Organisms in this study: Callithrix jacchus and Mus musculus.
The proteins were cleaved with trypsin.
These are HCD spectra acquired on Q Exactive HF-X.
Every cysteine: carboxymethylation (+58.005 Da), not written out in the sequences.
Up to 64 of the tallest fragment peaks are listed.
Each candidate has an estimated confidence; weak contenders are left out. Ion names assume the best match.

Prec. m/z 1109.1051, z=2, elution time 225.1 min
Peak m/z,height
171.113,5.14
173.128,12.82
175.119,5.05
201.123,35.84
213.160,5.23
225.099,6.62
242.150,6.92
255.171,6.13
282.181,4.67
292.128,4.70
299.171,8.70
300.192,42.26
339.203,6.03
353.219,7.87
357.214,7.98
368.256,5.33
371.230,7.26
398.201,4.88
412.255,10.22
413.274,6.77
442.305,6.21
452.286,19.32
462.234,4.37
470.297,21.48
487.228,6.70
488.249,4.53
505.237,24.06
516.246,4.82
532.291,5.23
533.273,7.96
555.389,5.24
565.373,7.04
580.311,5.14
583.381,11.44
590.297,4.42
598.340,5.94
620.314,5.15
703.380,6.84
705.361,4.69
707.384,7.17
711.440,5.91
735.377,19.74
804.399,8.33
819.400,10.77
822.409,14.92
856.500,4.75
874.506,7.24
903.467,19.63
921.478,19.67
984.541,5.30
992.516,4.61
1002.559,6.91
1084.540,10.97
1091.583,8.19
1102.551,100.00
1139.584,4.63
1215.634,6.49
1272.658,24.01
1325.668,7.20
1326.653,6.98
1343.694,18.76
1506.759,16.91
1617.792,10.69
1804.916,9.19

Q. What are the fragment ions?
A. y4+ 505.24, y6+ 705.36, y7+ 819.40, y10+ 1102.55, y11+ 1215.63, y12+ 1272.66, y13+ 1343.69, y14+ 1506.76, y17+ 1804.92, b2+ 201.12, b3+ 300.19, b4+ 413.27, b5+ 470.30, b6+ 583.38, b7+ 711.44, b8+ 874.51, b10+ 1002.56, y4-H2O+ 487.23, y10-H2O+ 1084.54, y15-NH3+ 1617.79, b3-H2O+ 282.18, b5-H2O+ 452.29, b6-H2O+ 565.37, b8-H2O+ 856.50, b10-H2O+ 984.54, a2+ 173.13, a5+ 442.31, a6+ 555.39, internal IG 171.11, internal LV 213.16, internal HS 225.10, internal LQ 242.15, internal QY 292.13, internal GLQ 299.17, internal AGIP 339.20, internal PSVN 398.20, internal IGLQ 412.26, internal GLQY 462.23

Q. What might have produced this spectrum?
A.
  SLVIGLQYAGIPSVNSLHSVY (confidence 99%)